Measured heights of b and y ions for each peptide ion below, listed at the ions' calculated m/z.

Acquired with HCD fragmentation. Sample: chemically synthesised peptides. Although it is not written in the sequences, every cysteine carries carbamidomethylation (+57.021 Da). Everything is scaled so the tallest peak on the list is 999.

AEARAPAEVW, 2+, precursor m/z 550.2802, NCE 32
201.087 30 b2
205.097 410 y1
304.166 100 y2
334.180 10 b7++
398.701 30 b8++
428.225 40 b4
448.235 10 b9++
499.262 30 b5
596.315 90 b6
667.352 90 b7
796.395 999 b8
895.463 340 b9
899.473 20 y8

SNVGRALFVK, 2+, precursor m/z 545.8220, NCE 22
147.113 549 y1
202.082 180 b2
246.181 300 y2
393.250 110 y3
423.235 170 b8++
445.285 100 y8++
472.769 130 b9++
502.306 30 y9++
514.273 70 b5
577.371 30 y5
698.394 170 b7
790.493 160 y7
845.463 679 b8
889.562 40 y8
944.531 999 b9

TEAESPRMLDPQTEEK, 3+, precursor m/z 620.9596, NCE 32
147.113 180 y1
203.103 699 y3++
231.098 509 b2
276.155 130 y2
302.135 50 b3
366.182 50 y6++
405.198 40 y3
506.246 140 y4
634.304 30 y5
672.335 120 y11++
715.851 210 y12++
731.357 609 y6
771.363 40 b7
780.372 220 y13++
815.891 999 y14++
846.384 40 y7
880.412 130 y15++
1355.626 50 b12

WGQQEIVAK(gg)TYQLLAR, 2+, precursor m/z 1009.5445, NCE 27
175.119 110 y1
246.156 130 y2
359.240 140 y3
372.167 130 b3
472.324 110 y4
500.225 130 b4
600.383 120 y5
629.268 290 b5
742.352 290 b6
763.446 170 y6
823.965 90 y13++
841.420 190 b7
864.494 490 y7
887.994 100 y14++
912.457 130 b8
916.505 120 y15++
1106.632 420 y8
1154.595 150 b9
1177.669 999 y9
1276.737 889 y10
1389.821 410 y11
1418.706 60 b11
1518.864 220 y12
1546.765 50 b12
1646.922 110 y13
1659.849 60 b13

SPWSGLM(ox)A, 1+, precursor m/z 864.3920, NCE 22
185.092 30 b2
237.090 150 y2
350.174 60 y3
371.171 170 b3
407.196 90 y4
458.203 300 b4
494.228 609 y5
515.225 160 b5
628.309 999 b6
680.307 500 y6
775.344 679 b7
777.360 120 y7

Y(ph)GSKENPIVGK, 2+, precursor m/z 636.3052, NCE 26
147.113 130 y1
204.134 999 y2
301.058 10 b2
303.203 629 y3
380.139 10 b6++
388.090 40 b3
416.287 30 y4
428.665 170 b7++
442.764 50 y8++
485.208 100 b8++
486.280 110 y9++
513.340 300 y5
514.790 80 y10++
516.185 50 b4
534.742 50 b9++
563.252 10 b10++
627.382 60 y6
645.228 100 b5
756.425 160 y7
759.271 519 b6
856.324 30 b7
884.520 50 y8
969.408 519 b8
1068.476 829 b9
1125.498 130 b10